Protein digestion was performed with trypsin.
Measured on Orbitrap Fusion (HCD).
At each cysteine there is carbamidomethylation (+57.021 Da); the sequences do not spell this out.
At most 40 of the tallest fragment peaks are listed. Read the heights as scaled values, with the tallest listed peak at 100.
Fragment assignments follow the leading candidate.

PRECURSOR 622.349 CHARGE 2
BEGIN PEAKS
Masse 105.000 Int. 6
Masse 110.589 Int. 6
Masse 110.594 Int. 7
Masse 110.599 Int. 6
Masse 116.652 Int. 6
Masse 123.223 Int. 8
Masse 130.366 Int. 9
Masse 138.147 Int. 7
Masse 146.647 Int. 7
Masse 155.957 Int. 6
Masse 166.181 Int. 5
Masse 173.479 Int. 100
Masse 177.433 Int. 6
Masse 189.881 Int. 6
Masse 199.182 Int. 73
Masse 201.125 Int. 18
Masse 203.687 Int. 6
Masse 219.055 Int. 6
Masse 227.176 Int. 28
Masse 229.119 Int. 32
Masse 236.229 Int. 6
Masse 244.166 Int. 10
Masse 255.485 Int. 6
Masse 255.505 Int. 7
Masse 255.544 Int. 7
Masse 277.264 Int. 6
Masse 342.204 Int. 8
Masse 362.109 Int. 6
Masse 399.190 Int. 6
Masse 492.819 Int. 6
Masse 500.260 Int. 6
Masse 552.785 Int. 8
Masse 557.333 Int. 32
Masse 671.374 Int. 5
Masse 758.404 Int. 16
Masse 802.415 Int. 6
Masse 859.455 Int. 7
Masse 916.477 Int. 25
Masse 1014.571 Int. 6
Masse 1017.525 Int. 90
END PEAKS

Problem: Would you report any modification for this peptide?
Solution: No modification to report.

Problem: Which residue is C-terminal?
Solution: Residue: lysine (K).

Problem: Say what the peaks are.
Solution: y5 = 557.333, y6 +N = 671.374, y7 +S = 758.404, y8 +T = 859.455, y9 +G = 916.477, y10 +T = 1017.525, b2 +IL = 227.176, y2-NH3 = 201.125, y10-H2O++ = 500.260, a2 = 199.182

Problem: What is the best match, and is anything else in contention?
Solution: ILTGTSNPELAK
Reliability: firm, 99%

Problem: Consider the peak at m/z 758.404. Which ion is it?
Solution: m/z: 758.404 | Ion: y7 | Description: the last 7 residues (SNPELAK), charge 1+

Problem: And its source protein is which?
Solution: Ribose-phosphate pyrophosphokinase (prsA, Q72BQ9), residues 7 to 18.

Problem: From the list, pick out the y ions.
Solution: y5, y6, y7, y8, y9 and y10.

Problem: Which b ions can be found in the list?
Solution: b2.